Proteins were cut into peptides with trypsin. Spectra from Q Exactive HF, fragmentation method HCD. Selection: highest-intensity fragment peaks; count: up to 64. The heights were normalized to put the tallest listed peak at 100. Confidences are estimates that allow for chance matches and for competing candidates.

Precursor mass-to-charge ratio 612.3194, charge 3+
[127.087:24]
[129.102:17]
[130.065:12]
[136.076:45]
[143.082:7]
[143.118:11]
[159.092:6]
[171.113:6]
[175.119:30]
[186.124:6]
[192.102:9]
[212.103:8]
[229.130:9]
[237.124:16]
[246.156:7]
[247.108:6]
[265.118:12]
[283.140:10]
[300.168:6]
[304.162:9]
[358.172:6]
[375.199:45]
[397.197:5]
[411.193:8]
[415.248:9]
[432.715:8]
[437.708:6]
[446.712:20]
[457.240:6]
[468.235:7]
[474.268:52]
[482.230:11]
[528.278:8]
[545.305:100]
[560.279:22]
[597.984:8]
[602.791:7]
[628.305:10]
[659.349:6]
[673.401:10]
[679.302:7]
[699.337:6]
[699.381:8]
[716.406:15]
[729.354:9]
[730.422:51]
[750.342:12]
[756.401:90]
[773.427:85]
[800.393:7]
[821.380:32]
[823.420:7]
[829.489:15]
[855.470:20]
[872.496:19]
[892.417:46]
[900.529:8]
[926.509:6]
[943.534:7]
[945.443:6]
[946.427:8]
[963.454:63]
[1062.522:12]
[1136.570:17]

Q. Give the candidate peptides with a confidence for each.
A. YTGNKDAAAAVGK[Carbamyl]AVAER
ID confidence: 90%

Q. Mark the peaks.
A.
136.076  immonium Y
143.082  internal-AA
143.118  internal-AV-CO
171.113  internal-AV
175.119  y1
229.130  internal-GK[Carbamyl]
237.124  a2
247.108  b2-H2O
265.118  b2
300.168  internal-GNK
304.162  y2
358.172  y3-NH3
375.199  y3
411.193  b8^2
437.708  b9-H2O^2
446.712  b9^2
457.240  y4-NH3
474.268  y4
482.230  b10^2
528.278  y5-NH3
545.305  y5
560.279  b12^2
679.302  b6
699.381  y6-NH3
716.406  y6
750.342  b7
756.401  y7-NH3
773.427  y7
821.380  b8
855.470  y8-NH3
872.496  y8
892.417  b9
926.509  y9-NH3
943.534  y9
945.443  b10-H2O
946.427  b10-NH3
963.454  b10
1062.522  b11